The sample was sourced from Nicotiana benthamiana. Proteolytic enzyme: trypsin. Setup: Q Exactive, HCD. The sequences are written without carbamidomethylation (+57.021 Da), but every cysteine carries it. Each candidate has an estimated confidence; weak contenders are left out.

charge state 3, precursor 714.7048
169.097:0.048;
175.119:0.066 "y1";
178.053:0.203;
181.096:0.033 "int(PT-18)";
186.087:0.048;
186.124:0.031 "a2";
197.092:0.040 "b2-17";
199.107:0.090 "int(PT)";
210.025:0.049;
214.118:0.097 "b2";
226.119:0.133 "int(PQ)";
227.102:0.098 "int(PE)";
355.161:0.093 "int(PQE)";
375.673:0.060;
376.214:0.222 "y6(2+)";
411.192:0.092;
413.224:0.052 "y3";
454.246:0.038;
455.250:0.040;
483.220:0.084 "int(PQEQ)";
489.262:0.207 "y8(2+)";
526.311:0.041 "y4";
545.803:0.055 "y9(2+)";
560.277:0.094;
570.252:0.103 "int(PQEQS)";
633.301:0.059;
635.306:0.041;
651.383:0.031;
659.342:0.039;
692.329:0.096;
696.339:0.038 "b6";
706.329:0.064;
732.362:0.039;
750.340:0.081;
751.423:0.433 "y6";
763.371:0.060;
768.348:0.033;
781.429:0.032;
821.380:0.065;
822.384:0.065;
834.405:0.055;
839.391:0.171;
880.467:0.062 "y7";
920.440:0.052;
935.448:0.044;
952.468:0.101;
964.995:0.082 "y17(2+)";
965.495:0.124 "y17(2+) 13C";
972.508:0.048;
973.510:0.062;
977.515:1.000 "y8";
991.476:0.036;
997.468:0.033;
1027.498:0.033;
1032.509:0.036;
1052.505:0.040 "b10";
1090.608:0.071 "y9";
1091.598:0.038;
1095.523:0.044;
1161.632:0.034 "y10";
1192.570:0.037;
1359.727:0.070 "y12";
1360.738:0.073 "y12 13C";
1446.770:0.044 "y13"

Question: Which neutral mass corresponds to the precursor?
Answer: 2141.093 Da, the result of (m/z minus 1.00728) times 3.

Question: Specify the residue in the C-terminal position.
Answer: Residue: arginine (R).

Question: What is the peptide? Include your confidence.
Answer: VNPQEQSPTALPEPQIHTR
Reliability: very high